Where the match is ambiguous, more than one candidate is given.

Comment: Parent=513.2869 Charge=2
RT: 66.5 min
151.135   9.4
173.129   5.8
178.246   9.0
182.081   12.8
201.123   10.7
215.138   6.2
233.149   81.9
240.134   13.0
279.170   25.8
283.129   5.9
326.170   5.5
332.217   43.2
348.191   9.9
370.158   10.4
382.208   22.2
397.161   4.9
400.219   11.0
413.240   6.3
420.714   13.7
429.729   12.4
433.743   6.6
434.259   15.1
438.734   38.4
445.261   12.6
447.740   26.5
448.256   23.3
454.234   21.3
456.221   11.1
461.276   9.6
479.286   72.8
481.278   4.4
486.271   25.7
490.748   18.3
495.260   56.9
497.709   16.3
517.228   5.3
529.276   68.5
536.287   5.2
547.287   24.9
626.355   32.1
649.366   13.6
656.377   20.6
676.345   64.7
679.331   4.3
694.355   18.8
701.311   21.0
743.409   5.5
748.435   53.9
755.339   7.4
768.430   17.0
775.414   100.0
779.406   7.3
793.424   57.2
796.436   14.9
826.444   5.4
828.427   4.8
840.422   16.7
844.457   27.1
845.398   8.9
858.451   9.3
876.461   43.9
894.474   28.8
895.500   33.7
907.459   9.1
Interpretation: EKAAFFVTL (0.99)
Mods: none | Elemental formula: C50H76N10O13 | Precursor error: -0.1 ppm | Intensity explained: 61% | Bond coverage: 6 of 8 | Protein match: Carnitine O-palmitoyltransferase 1, liver isoform (CPT1A, P50416) | Observed mass: 1024.559 Da | Order not shown by the fragments: E1-K2
Peaks accounted for:
- 775.414: b7-H2O
- 233.149: y2
- 479.286: y4
- 529.276: b5-H2O
- 676.345: b6-H2O
- 793.424: b7
- 495.260: internal-FFVT
- 876.461: b8-H2O
- 332.217: y3
- 438.734: b8-H2O++
- 626.355: y5
- 894.474: b8
- 447.740: b8++
- 547.287: b5
- 382.208: b4-H2O
- 694.355: b6
- 768.430: y7
- 240.134: b2-H2O
- 400.219: b4
- 201.123: internal-VT
- 348.191: internal-FVT
- 461.276: y4-H2O
- 215.138: y2-H2O
- 173.129: internal-VT-CO

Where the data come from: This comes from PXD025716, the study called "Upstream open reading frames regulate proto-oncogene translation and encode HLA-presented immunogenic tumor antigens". Species sampled: Homo sapiens. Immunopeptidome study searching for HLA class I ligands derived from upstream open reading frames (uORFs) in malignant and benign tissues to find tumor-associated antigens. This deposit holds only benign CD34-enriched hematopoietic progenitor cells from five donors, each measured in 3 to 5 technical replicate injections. Experimental condition: material: CD34-enriched hematopoietic progenitor cells from mobilized blood; clinical group: benign (no hematological malignancy); extract: HLA class I peptides (W6/32 immunoaffinity); method: nano-LC-MS/MS, Orbitrap Fusion Lumos, CID, positive. Take into account that no protease digestion was applied to these peptides. Fragmentation method: CID.